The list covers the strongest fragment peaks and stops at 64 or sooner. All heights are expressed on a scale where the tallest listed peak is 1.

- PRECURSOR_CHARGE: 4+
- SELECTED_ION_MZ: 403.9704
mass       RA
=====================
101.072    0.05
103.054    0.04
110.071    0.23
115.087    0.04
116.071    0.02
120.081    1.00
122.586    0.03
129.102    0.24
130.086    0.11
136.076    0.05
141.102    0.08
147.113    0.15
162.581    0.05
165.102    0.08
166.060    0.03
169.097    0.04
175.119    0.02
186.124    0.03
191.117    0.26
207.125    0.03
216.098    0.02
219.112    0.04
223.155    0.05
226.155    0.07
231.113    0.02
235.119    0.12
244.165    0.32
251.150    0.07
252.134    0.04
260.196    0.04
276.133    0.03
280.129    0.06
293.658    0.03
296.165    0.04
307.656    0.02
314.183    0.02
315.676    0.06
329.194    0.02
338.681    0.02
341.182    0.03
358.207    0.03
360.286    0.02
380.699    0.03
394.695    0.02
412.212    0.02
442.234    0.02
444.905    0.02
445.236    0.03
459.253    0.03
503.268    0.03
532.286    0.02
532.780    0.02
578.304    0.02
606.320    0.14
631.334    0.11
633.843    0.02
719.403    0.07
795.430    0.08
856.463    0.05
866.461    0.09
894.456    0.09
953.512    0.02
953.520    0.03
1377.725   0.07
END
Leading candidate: AFQK[+57.0215]QPHIFTNPK (90%)
Formula: C75H113N21O19 | Calculated mass: 1611.8522 Da | Mass error: +0.2 ppm | Intensity explained: 75% | Cleavages seen: 11 of 12 | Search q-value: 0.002 | Source protein: RP41 (DASC09_014330, A0AAV5QIY5) | Observed mass: 1611.852 Da
Ion assignments: imm. Q at 101.072; imm. H at 110.071; imm. F at 120.081; y(2)++ at 122.586; y(1)-H2O at 129.102; y(1)-NH3 at 130.086; y(1) at 147.113; a(2) at 191.117; int. PH-CO at 207.125; int. TN at 216.098; b(2) at 219.112; int. HI-CO at 223.155; y(2)-H2O at 226.155; int. PH at 235.119; y(2) at 244.165; int. HI at 251.150; int. FQ at 276.133; int. QK[+57.0215] at 314.183; y(3)-NH3 at 341.182; y(3) at 358.207; y(4)-NH3 at 442.234; y(4) at 459.253; b(4) at 532.286; y(9)-NH3++ at 532.780; y(5) at 606.320; y(10)++ at 633.843; y(6) at 719.403; y(7) at 856.463; a(7) at 866.461; b(7) at 894.456; y(8) at 953.520; y(11)-NH3 at 1377.725

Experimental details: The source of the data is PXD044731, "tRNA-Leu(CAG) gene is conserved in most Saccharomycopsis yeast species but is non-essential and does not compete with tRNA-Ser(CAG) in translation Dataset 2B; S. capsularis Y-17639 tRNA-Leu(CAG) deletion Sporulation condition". The biological source of the sample is Saccharomycopsis capsularis. Sample conditions: strain: NRRL Y-17639; genotype: tRNA-Leu(CAG) deletion; material: cells; treatment: sporulation condition; medium: YM agar; time: 24 days at 25 °C. Proteins were digested with trypsin. The mass spectrometer was Q Exactive. These are deconvoluted peaks, so an ion of higher charge, the precursor included, can appear at its 1+ m/z.